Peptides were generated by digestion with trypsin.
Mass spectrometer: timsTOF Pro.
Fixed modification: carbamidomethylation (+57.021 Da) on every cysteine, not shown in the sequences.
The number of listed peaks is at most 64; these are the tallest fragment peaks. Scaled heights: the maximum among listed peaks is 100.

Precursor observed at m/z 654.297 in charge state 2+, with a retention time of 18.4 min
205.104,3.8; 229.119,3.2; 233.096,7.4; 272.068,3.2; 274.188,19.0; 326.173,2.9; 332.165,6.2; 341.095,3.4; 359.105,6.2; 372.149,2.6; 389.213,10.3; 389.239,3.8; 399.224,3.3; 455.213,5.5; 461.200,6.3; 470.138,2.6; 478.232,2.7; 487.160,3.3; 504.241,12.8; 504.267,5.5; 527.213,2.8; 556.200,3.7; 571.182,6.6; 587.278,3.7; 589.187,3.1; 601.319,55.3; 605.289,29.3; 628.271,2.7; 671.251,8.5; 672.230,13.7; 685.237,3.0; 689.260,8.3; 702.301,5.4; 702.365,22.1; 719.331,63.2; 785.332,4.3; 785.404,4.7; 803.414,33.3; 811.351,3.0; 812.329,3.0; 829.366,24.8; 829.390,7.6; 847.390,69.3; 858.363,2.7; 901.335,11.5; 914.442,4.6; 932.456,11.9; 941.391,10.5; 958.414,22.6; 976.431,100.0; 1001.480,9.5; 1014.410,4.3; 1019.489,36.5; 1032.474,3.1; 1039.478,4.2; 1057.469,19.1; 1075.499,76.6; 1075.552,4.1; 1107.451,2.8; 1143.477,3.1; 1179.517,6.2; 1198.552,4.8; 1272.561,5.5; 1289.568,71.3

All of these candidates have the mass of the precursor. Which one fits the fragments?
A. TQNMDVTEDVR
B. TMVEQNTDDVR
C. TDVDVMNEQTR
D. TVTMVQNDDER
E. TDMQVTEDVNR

Candidate B.

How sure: 0.99
Interpreted peaks:
205.104  a(2)
229.119  int. VE
233.096  b(2)
274.188  y(2)
332.165  b(3)
372.149  int. EQN
389.213  y(3)
461.200  b(4)
504.241  y(4)
587.278  y(5)-H2O
605.289  y(5)
702.301  y(6)-NH3
719.331  y(6)
829.390  y(7)-H2O
847.390  y(7)
958.414  y(8)-H2O
976.431  y(8)
1075.499  y(9)
Apparently also in the isolation window: QCSETTPDLEK, charge 2, m/z 654.29; its peaks: y(3) 389.239, y(4) 504.267, y(5) 601.319, y(6) 702.365, y(7) 803.414, y(8) 932.456, y(9) 1019.489, y(10) 1179.517